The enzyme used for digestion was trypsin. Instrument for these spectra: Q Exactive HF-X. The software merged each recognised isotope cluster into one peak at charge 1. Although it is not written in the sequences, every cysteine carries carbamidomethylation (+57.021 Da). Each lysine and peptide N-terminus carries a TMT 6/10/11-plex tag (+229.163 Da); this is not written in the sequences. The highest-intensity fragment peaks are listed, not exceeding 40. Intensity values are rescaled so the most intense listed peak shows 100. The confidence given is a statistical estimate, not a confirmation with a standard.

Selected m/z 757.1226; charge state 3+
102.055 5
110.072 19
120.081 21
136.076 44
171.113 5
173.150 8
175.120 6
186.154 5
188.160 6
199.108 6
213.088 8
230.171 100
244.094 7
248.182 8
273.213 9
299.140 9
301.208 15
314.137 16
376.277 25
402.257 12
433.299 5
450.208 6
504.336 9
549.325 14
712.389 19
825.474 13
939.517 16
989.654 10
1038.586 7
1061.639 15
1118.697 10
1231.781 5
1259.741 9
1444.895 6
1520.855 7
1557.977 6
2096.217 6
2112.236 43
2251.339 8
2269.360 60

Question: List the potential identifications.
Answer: ATFYLNVLEQKQK
Conf.: high, 99%

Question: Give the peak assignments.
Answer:
tag ion 230.171
precursor 2269.360
Imm-Y 136.076
y1 376.277
Imm-F 120.081
b4 712.389
b6 939.517
b1 301.208
b3 549.325
b5 825.474
b2 402.257
y5 1118.697
y4 989.654
y2 504.336
a1 273.213
b7 1038.586
y8 1444.895
y9 1557.977
Imm-E 102.055
y6 1231.781

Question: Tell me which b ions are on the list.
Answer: b1, b2, b3, b4, b5, b6 and b7.

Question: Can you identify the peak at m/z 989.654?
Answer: mz=989.654; ion=y4; description=the last 4 residues (QKQK), charge 1+